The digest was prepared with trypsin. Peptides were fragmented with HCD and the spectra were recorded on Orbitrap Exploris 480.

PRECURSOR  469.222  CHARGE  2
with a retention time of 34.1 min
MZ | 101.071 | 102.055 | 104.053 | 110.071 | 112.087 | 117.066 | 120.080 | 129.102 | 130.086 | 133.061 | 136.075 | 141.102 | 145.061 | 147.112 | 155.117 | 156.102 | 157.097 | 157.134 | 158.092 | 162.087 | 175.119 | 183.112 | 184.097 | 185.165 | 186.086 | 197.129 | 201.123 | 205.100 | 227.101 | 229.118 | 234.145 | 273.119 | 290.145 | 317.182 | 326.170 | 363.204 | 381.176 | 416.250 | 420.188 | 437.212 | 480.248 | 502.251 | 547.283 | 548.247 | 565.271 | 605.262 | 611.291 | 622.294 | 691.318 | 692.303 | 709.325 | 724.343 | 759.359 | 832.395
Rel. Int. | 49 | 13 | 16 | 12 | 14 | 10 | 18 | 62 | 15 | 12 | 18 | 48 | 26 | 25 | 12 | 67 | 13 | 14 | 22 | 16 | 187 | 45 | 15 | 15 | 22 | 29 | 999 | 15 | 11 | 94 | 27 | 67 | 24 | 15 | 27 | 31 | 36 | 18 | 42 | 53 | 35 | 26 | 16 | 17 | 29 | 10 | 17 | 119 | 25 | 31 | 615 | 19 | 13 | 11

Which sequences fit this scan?
DISGQFDR
Estimated confidence: very high, 99%
Competing matches: nothing close

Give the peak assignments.
Q immonium (101.071), R-NH3 immonium (112.087), int(SG-CO) (117.066), F immonium (120.080), int(SG) (145.061), y1-NH3 (158.092), y1 (175.119), int(GQ) (186.086), a2 (201.123), b2 (229.118), y2-NH3 (273.119), y2 (290.145), y3-NH3 (420.188), y3 (437.212), y4-NH3 (548.247), y4 (565.271), y5-NH3 (605.262), y5 (622.294), y6-H2O (691.318), y6-NH3 (692.303), y6 (709.325)

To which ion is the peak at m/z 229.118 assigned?
Peak m/z 229.118 -> b2: the first 2 residues (DI), charge 1+.

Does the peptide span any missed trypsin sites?
There are none.

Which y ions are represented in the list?
y1, y2, y3, y4, y5 and y6.

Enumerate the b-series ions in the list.
b2.